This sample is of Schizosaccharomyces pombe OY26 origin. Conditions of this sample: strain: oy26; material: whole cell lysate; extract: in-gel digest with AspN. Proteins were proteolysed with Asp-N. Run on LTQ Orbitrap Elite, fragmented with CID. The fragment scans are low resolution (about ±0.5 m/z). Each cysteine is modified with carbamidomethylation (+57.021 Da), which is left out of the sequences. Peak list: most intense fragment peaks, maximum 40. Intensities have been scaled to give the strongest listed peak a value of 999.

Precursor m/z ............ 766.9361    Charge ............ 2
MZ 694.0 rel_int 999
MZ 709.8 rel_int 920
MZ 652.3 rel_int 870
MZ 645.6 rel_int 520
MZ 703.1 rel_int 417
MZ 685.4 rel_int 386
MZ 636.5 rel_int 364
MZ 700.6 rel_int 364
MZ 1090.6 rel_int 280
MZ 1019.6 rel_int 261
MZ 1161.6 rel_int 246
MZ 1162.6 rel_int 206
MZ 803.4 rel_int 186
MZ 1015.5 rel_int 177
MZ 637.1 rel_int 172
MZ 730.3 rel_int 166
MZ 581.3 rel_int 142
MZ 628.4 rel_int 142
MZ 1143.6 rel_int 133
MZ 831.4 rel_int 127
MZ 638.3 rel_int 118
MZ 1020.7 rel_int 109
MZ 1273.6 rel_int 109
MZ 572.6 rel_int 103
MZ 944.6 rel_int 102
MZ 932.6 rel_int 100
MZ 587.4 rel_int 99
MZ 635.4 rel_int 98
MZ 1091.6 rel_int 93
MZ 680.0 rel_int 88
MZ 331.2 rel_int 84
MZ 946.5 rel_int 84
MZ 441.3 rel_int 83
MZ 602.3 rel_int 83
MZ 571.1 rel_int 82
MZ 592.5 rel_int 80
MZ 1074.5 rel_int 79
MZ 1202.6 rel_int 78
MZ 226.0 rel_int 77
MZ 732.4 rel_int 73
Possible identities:
1. DKKAASESEKKAIK (confidence 0.99)
Modified residues: none
Bonds covered: 12 of 13
Source protein: Large ribosomal subunit protein eL24A (rpl2401, Q92354)
Taxon: Schizosaccharomyces pombe
Order not shown by the fragments: S8-E9
Fragment matches:
MZ 694.0 rel_int 999 ann b(13)++
MZ 709.8 rel_int 920 ann y(13)++
MZ 652.3 rel_int 870 ann ?
MZ 645.6 rel_int 520 ann y(12)++
MZ 703.1 rel_int 417 ann ?
MZ 685.4 rel_int 386 ann ?
MZ 636.5 rel_int 364 ann y(12)-H2O++
MZ 700.6 rel_int 364 ann ?
MZ 1090.6 rel_int 280 ann y(10)+
MZ 1019.6 rel_int 261 ann y(9)+
MZ 1161.6 rel_int 246 ann y(11)+
MZ 1162.6 rel_int 206 ann y(11)+ iso1
MZ 803.4 rel_int 186 ann y(7)+
MZ 1015.5 rel_int 177 ann ?
MZ 637.1 rel_int 172 ann ?
MZ 730.3 rel_int 166 ann b(7)+
MZ 581.3 rel_int 142 ann y(11)++
MZ 628.4 rel_int 142 ann ?
MZ 1143.6 rel_int 133 ann y(11)-H2O+
MZ 831.4 rel_int 127 ann ?
MZ 638.3 rel_int 118 ann ?
MZ 1020.7 rel_int 109 ann y(9)+ iso1
MZ 1273.6 rel_int 109 ann b(12)+
MZ 572.6 rel_int 103 ann ?
MZ 944.6 rel_int 102 ann ?
MZ 932.6 rel_int 100 ann y(8)+
MZ 587.4 rel_int 99 ann y(5)+
MZ 635.4 rel_int 98 ann ?
MZ 1091.6 rel_int 93 ann y(10)+ iso1
MZ 680.0 rel_int 88 ann ?
MZ 331.2 rel_int 84 ann y(3)+
MZ 946.5 rel_int 84 ann b(9)+
MZ 441.3 rel_int 83 ann y(4)-H2O+
MZ 602.3 rel_int 83 ann ?
MZ 571.1 rel_int 82 ann ?
MZ 592.5 rel_int 80 ann ?
MZ 1074.5 rel_int 79 ann b(10)+
MZ 1202.6 rel_int 78 ann b(11)+
MZ 226.0 rel_int 77 ann b(2)-H2O+
MZ 732.4 rel_int 73 ann ?